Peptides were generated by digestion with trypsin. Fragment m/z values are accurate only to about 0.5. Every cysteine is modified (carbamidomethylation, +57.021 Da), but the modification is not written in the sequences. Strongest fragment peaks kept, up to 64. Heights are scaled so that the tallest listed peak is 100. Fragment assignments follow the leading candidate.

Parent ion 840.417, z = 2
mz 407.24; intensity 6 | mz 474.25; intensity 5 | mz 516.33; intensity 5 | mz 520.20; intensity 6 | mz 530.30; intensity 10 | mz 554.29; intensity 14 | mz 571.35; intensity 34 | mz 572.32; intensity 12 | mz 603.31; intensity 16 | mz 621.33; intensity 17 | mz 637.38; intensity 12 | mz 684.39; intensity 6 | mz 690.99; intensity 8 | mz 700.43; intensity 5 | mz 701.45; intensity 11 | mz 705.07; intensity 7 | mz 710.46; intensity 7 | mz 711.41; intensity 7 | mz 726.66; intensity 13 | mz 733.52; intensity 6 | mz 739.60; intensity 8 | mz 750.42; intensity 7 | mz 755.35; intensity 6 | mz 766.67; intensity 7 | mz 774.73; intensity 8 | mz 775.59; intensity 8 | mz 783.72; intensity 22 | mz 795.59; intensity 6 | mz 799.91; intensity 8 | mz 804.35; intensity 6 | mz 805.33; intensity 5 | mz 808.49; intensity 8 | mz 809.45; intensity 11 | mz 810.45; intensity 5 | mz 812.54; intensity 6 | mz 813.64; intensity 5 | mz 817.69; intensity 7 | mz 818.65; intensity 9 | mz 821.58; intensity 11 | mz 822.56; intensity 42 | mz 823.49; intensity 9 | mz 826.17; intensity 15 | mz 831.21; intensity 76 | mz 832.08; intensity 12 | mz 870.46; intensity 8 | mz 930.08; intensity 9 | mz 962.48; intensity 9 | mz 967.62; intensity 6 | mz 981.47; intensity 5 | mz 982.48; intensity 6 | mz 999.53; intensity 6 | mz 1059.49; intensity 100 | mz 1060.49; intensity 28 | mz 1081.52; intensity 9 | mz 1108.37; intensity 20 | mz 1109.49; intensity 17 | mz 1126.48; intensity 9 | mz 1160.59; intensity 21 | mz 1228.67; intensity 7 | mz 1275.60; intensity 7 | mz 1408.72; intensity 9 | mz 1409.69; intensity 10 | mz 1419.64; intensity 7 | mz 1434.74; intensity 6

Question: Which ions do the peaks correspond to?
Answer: 474.25 [y4]; 637.38 [y5 +Y]; 750.42 [y6 +L]; 962.48 [y8 +PD]; 1059.49 [y9 +P]; 530.30 [y9^2]; 1160.59 [y10 +T]; 1275.60 [y11 +D]; 1419.64 [y13 +GS]; 710.46 [y13^2]; 520.20 [b5]; 621.33 [b6 +T]; 1434.74 [b13]; 701.45 [y13-H2O^2]; 603.31 [b6-H2O]; 700.43 [b7-H2O]; 831.21 [p-H2O^2]; 1060.49 [y9 iso1]

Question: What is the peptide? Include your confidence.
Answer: LFGSDTPPDLYIDAR
Match probability: 99%

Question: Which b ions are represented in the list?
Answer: b5, b6 and b13.

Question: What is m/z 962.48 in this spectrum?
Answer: The peak at m/z 962.48 belongs to y8, i.e. the last 8 residues (PDLYIDAR), charge 1+.

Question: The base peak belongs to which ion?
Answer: Peak m/z 1059.49 -> y9: the last 9 residues (PPDLYIDAR), charge 1+.

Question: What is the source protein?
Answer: Polypeptide N-acetylgalactosaminyltransferase (A0A8W8KSF5), residues 79 to 93 (not unique: other genes encoding it, 1).